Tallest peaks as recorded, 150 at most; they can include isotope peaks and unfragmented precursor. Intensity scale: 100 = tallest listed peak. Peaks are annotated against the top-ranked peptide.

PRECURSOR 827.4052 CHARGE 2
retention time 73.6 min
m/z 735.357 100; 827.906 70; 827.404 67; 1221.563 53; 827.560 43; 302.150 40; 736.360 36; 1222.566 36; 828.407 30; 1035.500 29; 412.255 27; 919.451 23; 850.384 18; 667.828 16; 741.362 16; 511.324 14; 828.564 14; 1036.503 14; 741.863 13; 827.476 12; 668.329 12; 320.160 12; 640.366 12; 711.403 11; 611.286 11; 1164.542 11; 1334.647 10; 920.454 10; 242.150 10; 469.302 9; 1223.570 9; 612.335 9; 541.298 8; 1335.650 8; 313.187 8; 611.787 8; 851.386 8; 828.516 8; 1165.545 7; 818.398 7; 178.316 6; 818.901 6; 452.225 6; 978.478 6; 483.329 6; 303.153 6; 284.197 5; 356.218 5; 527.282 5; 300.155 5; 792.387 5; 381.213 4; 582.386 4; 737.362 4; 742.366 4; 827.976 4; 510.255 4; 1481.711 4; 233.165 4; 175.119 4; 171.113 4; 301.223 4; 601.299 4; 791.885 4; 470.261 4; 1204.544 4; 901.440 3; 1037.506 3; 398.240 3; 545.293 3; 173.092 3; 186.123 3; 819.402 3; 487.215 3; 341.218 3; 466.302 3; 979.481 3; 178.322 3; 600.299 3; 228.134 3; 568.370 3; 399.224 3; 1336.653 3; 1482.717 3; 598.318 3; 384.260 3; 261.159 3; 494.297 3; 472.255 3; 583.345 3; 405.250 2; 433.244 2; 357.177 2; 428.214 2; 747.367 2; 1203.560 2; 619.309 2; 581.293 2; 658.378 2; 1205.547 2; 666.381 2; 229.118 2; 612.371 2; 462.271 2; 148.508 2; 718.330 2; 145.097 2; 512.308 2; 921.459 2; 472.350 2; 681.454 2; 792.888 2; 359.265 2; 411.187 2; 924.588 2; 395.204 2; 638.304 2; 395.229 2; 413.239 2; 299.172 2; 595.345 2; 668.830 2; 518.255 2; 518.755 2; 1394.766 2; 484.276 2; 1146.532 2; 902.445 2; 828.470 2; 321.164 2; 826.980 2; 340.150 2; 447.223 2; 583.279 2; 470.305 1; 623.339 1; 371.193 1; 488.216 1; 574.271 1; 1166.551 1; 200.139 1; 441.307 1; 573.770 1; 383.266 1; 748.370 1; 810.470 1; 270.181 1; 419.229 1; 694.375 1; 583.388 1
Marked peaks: y1 +R at 175.119, y3 +GY at 395.204, y4 +G at 452.225, y5 +W at 638.304, y6 +P at 735.357, y7 +D at 850.384, y8 +K at 978.478, y9 +G at 1035.500, y9++ at 518.255, y10 +E at 1164.542, y11 +G at 1221.563, y11++ at 611.286, y12 +L at 1334.647, y12++ at 667.828, y13 +F at 1481.711, y13++ at 741.362, y14++ +T at 791.885, b2 +AT at 173.092, b3 +F at 320.160, b4 +L at 433.244, b6 +GE at 619.309, b9 +GKD at 919.451, y6-NH3 at 718.330, y10-H2O at 1146.532, y10-H2O++ at 573.770, y11-H2O at 1203.560, y11-NH3 at 1204.544, b3-H2O at 302.150, b5-H2O at 472.255, b6-H2O at 601.299, b9-H2O at 901.440, a2 at 145.097, a4 at 405.250, precursor-H2O++ at 818.398, precursor++ at 827.404, internal LG at 171.113, internal GK at 186.123, internal FL-CO at 233.165, internal FL at 261.159, internal LGE at 300.155, internal LGEG at 357.177, internal TFLG at 419.229, internal FLGE at 447.223, b3-H2O 13C at 303.153, b3 13C at 321.164, y9++ 13C at 518.755, y10-H2O++ 13C at 574.271, y11++ 13C at 611.787, y12++ 13C at 668.329, y12++ 13C2 at 668.830, y6 13C at 736.360, y6 13C2 at 737.362, y13++ 13C at 741.863, y13++ 13C2 at 742.366, y14++ 13C at 792.387, y14++ 13C2 at 792.888, precursor-H2O++ 13C at 818.901, precursor-H2O++ 13C2 at 819.402, precursor++ 13C at 827.906, precursor++ 13C2 at 828.407, y7 13C at 851.386, b9-H2O 13C at 902.445, b9 13C at 920.454, b9 13C2 at 921.459, y8 13C at 979.481, y9 13C at 1036.503, y9 13C2 at 1037.506, y10 13C at 1165.545, y10 13C2 at 1166.551, y11-NH3 13C at 1205.547, y11 13C at 1222.566, y11 13C2 at 1223.570, y12 13C at 1335.650, y12 13C2 at 1336.653, y13 13C at 1482.717
Ranking:
1) ATFLGEGKDPWGGYR (prob. 99%)
Modifications: none
Formula: C76H108N20O22
Calculated mass: 1652.7947 Da
Cleavages seen: 13 of 14
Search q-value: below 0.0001

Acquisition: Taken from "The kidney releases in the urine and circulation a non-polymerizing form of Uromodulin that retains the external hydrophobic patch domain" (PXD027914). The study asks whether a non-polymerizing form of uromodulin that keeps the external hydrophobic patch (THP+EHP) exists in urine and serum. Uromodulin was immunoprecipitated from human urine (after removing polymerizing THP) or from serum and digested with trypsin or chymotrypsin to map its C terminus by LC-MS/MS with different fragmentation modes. The sample: organism: Homo sapiens; method: Orbitrap Fusion Lumos, trypsin digest, EThcD. The peptides come from proteins digested with trypsin. The technique used to fragment the peptides was HCD.